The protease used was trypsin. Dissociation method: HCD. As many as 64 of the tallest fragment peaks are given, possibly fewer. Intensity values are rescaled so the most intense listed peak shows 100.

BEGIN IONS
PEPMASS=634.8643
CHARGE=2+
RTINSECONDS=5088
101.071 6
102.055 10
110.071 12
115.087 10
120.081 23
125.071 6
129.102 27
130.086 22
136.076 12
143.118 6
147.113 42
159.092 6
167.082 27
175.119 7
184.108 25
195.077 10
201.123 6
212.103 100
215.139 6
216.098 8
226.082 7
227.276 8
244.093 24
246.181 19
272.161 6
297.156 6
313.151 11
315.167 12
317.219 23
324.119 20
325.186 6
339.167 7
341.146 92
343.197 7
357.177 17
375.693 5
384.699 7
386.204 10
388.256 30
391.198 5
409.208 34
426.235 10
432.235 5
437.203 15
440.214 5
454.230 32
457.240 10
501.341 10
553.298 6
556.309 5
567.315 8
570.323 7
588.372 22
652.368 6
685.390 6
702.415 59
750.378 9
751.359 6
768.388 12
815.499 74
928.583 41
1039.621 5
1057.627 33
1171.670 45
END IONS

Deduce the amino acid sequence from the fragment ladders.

At charge 2+, a precursor m/z of 634.8643 gives a neutral mass of 1267.714 Da.

y ladder from the C-terminus, baseline water + proton = 19.018:
y1 147.113: +128.095 = K
y2 246.181: +99.068 = V
y3 317.219: +71.038 = A
y4 388.256: +71.037 = A
y5 501.341: +113.085 = L/I
y6 588.372: +87.031 = S
y7 702.415: +114.043 = N
y8 815.499: +113.084 = L/I
y9 928.583: +113.084 = L/I
y10 1057.627: +129.044 = E
y11 1171.670: +114.043 = N
Taking the last y ion from MH+ leaves 97.05 = P

With a proton (1.007) as the starting point, the b ladder from the N-terminus reads:
b2 212.103: +211.096 = maybe N + P; order not shown
b3 341.146: +129.043 = E
b4 454.230: +113.084 = L/I
b5 567.315: +113.085 = L/I
b7 768.388: +201.073 = maybe N + S; order not shown

The peptide matched here is PNELLNSLAAVK; its mass is calculated as 1267.714 Da. Note that the steps do not separate L from I.

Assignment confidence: 99%
Peaks accounted for:
* 147.113 = y1
* 246.181 = y2
* 317.219 = y3
* 388.256 = y4
* 501.341 = y5
* 588.372 = y6
* 702.415 = y7
* 815.499 = y8
* 928.583 = y9
* 1057.627 = y10
* 1171.670 = y11
* 212.103 = b2
* 341.146 = b3
* 454.230 = b4
* 567.315 = b5
* 768.388 = b7
* 129.102 = y1-H2O
* 130.086 = y1-NH3
* 685.390 = y7-NH3
* 343.197 = y7-NH3²⁺
* 1039.621 = y10-H2O
* 195.077 = b2-NH3
* 324.119 = b3-NH3
* 437.203 = b4-NH3
* 750.378 = b7-H2O
* 751.359 = b7-NH3
* 184.108 = a2
* 313.151 = a3
* 426.235 = a4
* 201.123 = internal SL
* 216.098 = internal NE-CO
* 226.082 = internal NE-H2O
* 244.093 = internal NE
* 272.161 = internal SLA
* 297.156 = internal LNS-H2O
* 315.167 = internal LNS
* 339.167 = internal NEL-H2O
* 357.177 = internal NEL
* 386.204 = internal NSLA
* 102.055 = imm. E